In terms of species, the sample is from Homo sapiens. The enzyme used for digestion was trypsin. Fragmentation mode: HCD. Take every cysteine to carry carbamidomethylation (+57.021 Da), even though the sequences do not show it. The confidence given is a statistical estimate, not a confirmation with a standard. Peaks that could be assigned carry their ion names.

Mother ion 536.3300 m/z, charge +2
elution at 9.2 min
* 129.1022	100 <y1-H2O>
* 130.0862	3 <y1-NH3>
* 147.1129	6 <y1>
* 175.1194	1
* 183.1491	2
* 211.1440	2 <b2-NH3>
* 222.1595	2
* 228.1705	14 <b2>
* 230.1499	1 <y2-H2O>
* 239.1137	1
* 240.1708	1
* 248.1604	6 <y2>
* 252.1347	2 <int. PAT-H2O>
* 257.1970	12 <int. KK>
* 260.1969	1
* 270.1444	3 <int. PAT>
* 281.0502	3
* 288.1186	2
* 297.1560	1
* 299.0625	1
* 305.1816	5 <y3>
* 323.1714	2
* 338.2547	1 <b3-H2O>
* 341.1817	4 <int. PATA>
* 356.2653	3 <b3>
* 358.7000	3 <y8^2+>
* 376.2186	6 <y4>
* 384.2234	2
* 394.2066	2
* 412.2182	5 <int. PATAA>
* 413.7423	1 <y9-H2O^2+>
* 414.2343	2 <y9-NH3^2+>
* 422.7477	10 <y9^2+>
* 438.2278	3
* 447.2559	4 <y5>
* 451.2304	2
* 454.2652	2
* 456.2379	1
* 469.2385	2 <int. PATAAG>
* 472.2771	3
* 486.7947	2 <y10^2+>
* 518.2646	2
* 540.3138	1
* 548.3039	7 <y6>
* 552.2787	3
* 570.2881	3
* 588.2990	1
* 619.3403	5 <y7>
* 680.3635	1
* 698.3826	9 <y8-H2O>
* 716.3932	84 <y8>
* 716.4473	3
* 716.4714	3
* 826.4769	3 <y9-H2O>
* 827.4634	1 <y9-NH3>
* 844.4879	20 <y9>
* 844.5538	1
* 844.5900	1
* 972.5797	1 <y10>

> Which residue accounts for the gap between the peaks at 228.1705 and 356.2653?
The peaks are 128.0948 apart, matching lysine (K) with residue mass 128.0950.

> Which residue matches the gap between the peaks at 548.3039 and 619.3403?
A residue mass of 71.0371, that of alanine (A), matches the observed gap of 71.0364.

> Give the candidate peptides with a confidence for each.
VKKPATAAGTK
Match confidence: 99%
Alternatives: none found